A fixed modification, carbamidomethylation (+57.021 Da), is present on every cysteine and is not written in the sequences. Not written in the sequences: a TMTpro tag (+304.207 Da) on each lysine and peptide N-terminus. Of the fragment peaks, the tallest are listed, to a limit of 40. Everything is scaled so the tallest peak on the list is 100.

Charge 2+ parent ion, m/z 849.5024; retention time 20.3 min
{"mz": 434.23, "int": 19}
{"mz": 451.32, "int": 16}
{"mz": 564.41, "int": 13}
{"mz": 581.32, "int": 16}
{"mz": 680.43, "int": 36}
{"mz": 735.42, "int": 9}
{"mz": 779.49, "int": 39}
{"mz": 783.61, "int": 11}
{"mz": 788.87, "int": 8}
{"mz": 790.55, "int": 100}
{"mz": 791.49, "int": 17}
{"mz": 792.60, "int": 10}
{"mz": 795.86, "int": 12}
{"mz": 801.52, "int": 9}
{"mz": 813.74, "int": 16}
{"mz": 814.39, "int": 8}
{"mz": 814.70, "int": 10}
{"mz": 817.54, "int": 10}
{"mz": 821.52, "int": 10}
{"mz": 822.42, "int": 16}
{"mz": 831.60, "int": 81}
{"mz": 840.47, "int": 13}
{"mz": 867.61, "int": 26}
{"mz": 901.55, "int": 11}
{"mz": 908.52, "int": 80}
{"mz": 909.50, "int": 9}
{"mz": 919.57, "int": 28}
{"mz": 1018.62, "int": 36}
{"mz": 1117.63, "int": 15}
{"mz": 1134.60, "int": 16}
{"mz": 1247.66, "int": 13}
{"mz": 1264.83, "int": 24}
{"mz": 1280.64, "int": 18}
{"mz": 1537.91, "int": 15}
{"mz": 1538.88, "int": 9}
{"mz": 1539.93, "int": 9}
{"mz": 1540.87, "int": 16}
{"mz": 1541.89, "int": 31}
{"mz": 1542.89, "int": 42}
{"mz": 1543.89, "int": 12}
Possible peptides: {"EFVVEPELK": "99%"}
PTMs: only the fixed ones
Molecular formula: C67[13C]14H130N12[15N]4O22
Theoretical neutral mass: 1696.9897 Da
Error: +0.3 ppm
Protein: S-adenosylmethionine synthase (metK, A0A291Q450)
Residues: 216-224
Species: Streptomyces formicae
Observed mass: 1696.990 Da
Peaks accounted for: y1 = 451.32 | y2 = 564.41 | y4 = 790.55 | y5 = 919.57 | y6 = 1018.62 | y7 = 1117.63 | y8 = 1264.83 | b1 = 434.23 | b2 = 581.32 | b3 = 680.43 | b4 = 779.49 | b5 = 908.52 | b7 = 1134.60 | b8 = 1247.66 | y5-H2O = 901.55 | precursor-H2O++ = 840.47 | y4 isotope = 791.49 | b5 isotope = 909.50

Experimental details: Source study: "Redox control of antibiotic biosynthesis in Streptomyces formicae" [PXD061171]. Taxon: Streptomyces formicae. Experimental condition: material: whole-cell biomass; medium: SFM agar; time: 5 days growth. Digestion: trypsin. Note that the data were acquired on Orbitrap Eclipse with CID fragmentation. Fragments were measured at unit resolution, so match them within 0.5 m/z.